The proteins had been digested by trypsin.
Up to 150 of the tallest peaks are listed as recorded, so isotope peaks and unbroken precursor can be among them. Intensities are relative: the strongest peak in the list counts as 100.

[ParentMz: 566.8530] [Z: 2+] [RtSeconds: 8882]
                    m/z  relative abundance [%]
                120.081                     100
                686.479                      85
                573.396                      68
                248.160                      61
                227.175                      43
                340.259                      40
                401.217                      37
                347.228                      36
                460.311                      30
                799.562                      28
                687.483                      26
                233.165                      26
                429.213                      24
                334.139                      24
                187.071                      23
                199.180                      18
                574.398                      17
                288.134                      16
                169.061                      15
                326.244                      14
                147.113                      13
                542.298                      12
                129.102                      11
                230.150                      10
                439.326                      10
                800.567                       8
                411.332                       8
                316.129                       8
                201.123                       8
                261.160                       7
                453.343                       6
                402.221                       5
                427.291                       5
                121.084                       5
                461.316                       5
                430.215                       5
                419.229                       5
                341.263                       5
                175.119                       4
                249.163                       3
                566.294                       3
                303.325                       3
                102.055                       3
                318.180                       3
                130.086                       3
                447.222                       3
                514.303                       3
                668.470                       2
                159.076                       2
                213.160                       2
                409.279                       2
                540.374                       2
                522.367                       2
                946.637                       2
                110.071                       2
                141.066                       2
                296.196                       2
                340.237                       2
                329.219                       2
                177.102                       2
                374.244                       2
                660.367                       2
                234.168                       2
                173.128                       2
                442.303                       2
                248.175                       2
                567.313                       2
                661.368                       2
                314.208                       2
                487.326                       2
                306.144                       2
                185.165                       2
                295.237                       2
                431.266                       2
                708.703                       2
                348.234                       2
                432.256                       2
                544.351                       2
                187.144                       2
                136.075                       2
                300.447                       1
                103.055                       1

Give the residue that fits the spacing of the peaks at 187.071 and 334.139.
The gap equals 147.068 and corresponds to phenylalanine (F), which has a residue mass of 147.068.

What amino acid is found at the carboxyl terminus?
K, that is, lysine.

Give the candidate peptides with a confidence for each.
1. EGFILLLVTK | very high

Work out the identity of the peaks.
102.055 [a1], 120.081 [immonium F], 121.084 [immonium F iso1], 129.102 [y1-H2O], 130.086 [y1-NH3], 147.113 [y1], 159.076 [a2], 169.061 [b2-H2O], 173.128 [int(VT-CO)], 185.165 [int(LV-CO)], 187.071 [b2], 199.180 [int(IL-CO)], 201.123 [int(VT)], 213.160 [int(LV)], 227.175 [int(IL)], 230.150 [y2-H2O], 233.165 [int(FI-CO)], 234.168 [int(FI-CO) iso1], 248.160 [y2], 249.163 [y2 iso1], 261.160 [int(FI)], 296.196 [int(LVT-H2O)], 306.144 [a3], 314.208 [int(LVT)], 316.129 [b3-H2O], 318.180 [int(GFI)], 326.244 [int(LLV)], 329.219 [y3-H2O], 334.139 [b3], 340.259 [int(ILL)], 341.263 [int(ILL) iso1], 347.228 [y3], 348.234 [y3 iso1], 374.244 [int(FIL)], 419.229 [a4], 427.291 [int(LLVT)], 429.213 [b4-H2O], 430.215 [b4-H2O iso1], 431.266 [int(GFIL)], 439.326 [int(LLLV)], 442.303 [y4-H2O], 447.222 [b4], 453.343 [int(ILLL)], 460.311 [y4], 461.316 [y4 iso1], 487.326 [int(FILL)], 542.298 [b5-H2O], 573.396 [y5], 574.398 [y5 iso1], 668.470 [y6-H2O], 686.479 [y6], 687.483 [y6 iso1], 799.562 [y7], 800.567 [y7 iso1], 946.637 [y8]

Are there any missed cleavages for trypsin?
There are none.

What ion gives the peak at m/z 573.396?
The signal at m/z 573.396 is annotated y5: the last 5 residues (LLVTK), charge 1+.

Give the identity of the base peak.
Identity of m/z 120.081: immonium F - the immonium ion of phenylalanine.

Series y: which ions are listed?
y1, y2, y3, y4, y5, y6, y7 and y8.